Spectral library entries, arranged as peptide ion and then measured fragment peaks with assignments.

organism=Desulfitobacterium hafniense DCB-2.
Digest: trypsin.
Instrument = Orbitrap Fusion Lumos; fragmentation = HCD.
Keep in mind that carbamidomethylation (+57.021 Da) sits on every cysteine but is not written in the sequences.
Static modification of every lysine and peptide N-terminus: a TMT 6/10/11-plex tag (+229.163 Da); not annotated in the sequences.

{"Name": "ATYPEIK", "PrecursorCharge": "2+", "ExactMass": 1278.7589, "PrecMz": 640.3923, "peakList": [[110.072,231],[116.072,34],[120.082,34],[136.077,66,"immonium Y"],[146.082,30],[156.078,71],[167.083,27],[173.151,83],[175.120,46],[176.161,62],[178.251,259],[178.257,74],[186.155,39],[188.161,97],[199.109,29,"internal PE-CO"],[227.105,98,"internal PE"],[230.172,1000,"cleaved tag"],[237.125,66],[273.215,161,"a1"],[301.210,305,"b1"],[315.262,55],[340.190,41,"internal PEI"],[343.257,62],[358.233,108,"y4++"],[374.264,93,"a2"],[376.279,547,"y1"],[384.248,42,"b2-H2O"],[398.301,30],[402.259,353,"b2"],[430.291,39],[444.306,43],[471.316,30],[489.364,216,"y2"],[490.295,41,"y6++"],[493.301,29],[521.296,43],[537.328,193,"a3"],[539.344,61],[544.334,132],[547.313,54,"b3-H2O"],[557.334,50],[560.345,38],[561.341,37],[565.324,294,"b3"],[587.376,66],[596.365,63],[615.371,219],[618.376,34],[618.409,44,"y3"],[631.385,27,"prec-H2O++"],[686.447,31],[714.441,68],[715.461,630,"y4"],[763.423,57,"a5"],[791.420,179,"b5"],[876.510,51,"a6"],[878.526,158,"y5"],[904.507,77,"b6"],[922.515,27],[979.574,127,"y6"],[1050.611,86],[1104.631,46],[1121.648,226],[1124.658,230]]}
Estimated confidence: 99%

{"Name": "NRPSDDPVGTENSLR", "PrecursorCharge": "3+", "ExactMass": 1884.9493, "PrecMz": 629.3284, "peakList": [[158.093,40,"y1-NH3"],[169.135,32],[175.120,165,"y1"],[178.249,40],[178.256,42],[230.172,158,"cleaved tag"],[236.665,36],[250.663,52,"b2++"],[254.152,22,"internal PVG"],[271.178,25,"y2-NH3"],[320.195,23],[344.216,25,"b1"],[361.243,27],[364.227,63],[376.279,31],[400.220,259,"b5++"],[408.733,43],[415.149,35,"internal PSDD"],[421.741,232],[448.728,42,"b6-H2O++"],[457.734,1000,"b6++"],[458.297,23],[460.228,45],[472.255,37,"y4-NH3"],[477.191,24],[483.292,96,"b2-NH3"],[489.282,82,"y4"],[500.317,24,"b2"],[506.261,40,"b7++"],[541.798,35],[556.296,23],[577.385,22],[584.806,21],[585.397,26],[593.831,27],[594.334,51],[601.393,29],[618.324,28,"y5"],[623.661,26],[635.331,37],[667.379,24,"b4-NH3"],[685.352,24],[698.446,79],[699.351,44,"b11++"],[699.855,46,"b11++ isotope"],[704.347,24],[732.343,37],[756.375,33,"b12++"],[757.330,62],[776.395,203,"y7"],[782.404,27,"b5-NH3"],[791.385,23],[799.431,32,"b5"],[817.445,22],[863.990,38],[864.925,32],[865.426,84],[875.466,51,"y8"],[897.434,116,"b6-NH3"],[914.459,62,"b6"],[954.506,35,"y9-H2O"],[955.495,63,"y9-NH3"],[972.517,725,"y9"],[1087.545,37,"y10"]]}
Estimated confidence: 99%